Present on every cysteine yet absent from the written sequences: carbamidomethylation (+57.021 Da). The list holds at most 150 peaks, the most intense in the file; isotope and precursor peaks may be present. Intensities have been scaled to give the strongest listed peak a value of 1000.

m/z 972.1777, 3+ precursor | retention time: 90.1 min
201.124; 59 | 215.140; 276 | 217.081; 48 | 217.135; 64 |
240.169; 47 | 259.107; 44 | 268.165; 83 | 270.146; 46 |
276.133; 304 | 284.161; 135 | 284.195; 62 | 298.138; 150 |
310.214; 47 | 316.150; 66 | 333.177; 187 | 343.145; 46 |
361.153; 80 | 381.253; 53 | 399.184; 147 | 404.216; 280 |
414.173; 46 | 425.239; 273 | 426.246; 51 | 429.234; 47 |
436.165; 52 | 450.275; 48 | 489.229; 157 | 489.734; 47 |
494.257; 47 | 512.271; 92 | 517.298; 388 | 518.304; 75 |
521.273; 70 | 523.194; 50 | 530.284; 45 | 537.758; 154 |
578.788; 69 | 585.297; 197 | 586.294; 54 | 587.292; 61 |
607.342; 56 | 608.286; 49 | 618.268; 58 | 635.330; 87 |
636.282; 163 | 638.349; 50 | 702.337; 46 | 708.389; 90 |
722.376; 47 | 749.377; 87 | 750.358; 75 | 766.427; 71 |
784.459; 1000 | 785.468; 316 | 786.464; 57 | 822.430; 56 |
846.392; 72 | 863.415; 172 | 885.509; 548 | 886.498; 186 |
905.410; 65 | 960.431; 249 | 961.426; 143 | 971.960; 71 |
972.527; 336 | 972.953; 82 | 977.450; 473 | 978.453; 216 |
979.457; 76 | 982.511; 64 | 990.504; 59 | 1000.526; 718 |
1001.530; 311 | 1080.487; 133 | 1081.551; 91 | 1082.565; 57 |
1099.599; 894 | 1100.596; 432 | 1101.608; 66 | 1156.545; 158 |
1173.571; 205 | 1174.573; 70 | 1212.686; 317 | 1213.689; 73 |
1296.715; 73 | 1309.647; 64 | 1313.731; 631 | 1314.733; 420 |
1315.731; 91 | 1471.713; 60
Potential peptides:
  FQCSLLNNPVLDSITIVDTPGILAGEK - 99%
Molecular formula: C129H212N32O42S | Precursor mass error: -1.5 ppm | Explained intensity: 75% | Organism: Dreissena polymorpha | Order not shown by the fragments: F1-Q2, L6-N7, P9-V10, L11-I14, P20-I22, G25-K27
Labelled peaks:
m/z 333.18: y3
m/z 404.22: y4
m/z 517.30: y5
m/z 784.46: y8
m/z 885.51: y9
m/z 1000.53: y10
m/z 1099.60: y11
m/z 1212.69: y12
m/z 1313.73: y13
m/z 276.13: b2
m/z 436.17: b3
m/z 523.19: b4
m/z 636.28: b5
m/z 863.42: b7
m/z 977.45: b8
m/z 1173.57: b10
m/z 316.15: y3-NH3
m/z 982.51: y10-H2O
m/z 1296.72: y13-NH3
m/z 259.11: b2-NH3
m/z 618.27: b5-H2O
m/z 846.39: b7-NH3
m/z 960.43: b8-NH3
m/z 1156.55: b10-NH3
m/z 608.29: a5
m/z 201.12: internal SL
m/z 215.14: internal IT
m/z 217.08: internal DT
m/z 268.17: internal PGI
m/z 284.20: internal GIL
m/z 310.21: internal PVL
m/z 343.15: internal CSL-H2O
m/z 361.15: internal CSL
m/z 381.25: internal PGIL
m/z 425.24: internal PVLD
m/z 429.23: internal LDSI
m/z 512.27: internal PVLDS
m/z 426.25: internal PVLD M+1
m/z 518.30: y5 M+1
m/z 785.47: y8 M+1
m/z 961.43: b8-NH3 M+1
m/z 978.45: b8 M+1
m/z 979.46: b8 M+2
m/z 1001.53: y10 M+1
m/z 1100.60: y11 M+1
m/z 1101.61: y11 M+2
m/z 1174.57: b10 M+1
m/z 1213.69: y12 M+1
m/z 1314.73: y13 M+1
m/z 1315.73: y13 M+2

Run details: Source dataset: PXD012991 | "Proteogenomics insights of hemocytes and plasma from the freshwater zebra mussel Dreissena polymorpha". Source species: Dreissena polymorpha. For digestion, trypsin was used. Run on Q Exactive.